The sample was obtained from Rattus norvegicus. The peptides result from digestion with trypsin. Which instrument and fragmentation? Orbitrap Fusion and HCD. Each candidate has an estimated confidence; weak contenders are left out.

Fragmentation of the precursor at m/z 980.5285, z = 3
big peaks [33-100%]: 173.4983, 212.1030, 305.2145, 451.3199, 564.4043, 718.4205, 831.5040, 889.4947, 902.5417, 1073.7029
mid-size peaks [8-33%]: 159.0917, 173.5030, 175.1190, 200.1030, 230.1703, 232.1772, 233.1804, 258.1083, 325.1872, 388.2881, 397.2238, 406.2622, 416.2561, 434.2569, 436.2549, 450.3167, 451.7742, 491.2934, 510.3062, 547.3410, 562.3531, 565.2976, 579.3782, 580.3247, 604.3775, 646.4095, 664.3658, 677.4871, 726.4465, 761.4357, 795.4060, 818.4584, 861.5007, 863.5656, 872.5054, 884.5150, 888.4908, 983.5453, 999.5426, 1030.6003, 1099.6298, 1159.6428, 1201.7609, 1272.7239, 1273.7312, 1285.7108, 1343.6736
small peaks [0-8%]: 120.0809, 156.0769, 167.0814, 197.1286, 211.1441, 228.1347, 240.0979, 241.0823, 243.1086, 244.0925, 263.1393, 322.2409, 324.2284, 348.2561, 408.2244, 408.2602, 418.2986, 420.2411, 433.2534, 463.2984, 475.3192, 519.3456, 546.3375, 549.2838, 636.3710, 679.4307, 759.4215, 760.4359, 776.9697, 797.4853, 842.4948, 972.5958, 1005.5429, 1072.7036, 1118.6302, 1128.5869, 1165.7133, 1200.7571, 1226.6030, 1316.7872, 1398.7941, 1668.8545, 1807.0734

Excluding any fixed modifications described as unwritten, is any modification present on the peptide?
Affirmative: a TMTpro tag on the N-terminus and a TMTpro tag on K20.

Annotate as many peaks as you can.
m/z 451.3199: y1
m/z 718.4205: b3
m/z 902.5417: b5
m/z 831.5040: b4
m/z 305.2145: cleaved tag
m/z 726.4465: y3
m/z 491.2934: b1
m/z 1159.6428: b7
m/z 579.3782: y2
m/z 604.3775: b2
m/z 884.5150: y5
m/z 325.1872: int(LPN)
m/z 1030.6003: b6
m/z 999.5426: y6
m/z 1273.7312: b8 iso1
m/z 1272.7239: b8
m/z 159.0917: imm W
m/z 562.3531: y2-17
m/z 1343.6736: y9
m/z 797.4853: y4
m/z 120.0809: imm F
m/z 463.2984: a1
m/z 1128.5869: y7

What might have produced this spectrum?
[+304.2071]-WLNLAQELPNITNEDSAFQK[+304.2071]
Confidence in the match: confident, 99%

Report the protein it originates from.
Regulator of microtubule dynamics protein 3 (Rmdn3, Q66H15), residues 441 to 460.

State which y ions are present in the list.
y1, y2, y3, y4, y5, y6, y7 and y9.

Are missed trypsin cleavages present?
Zero missed sites.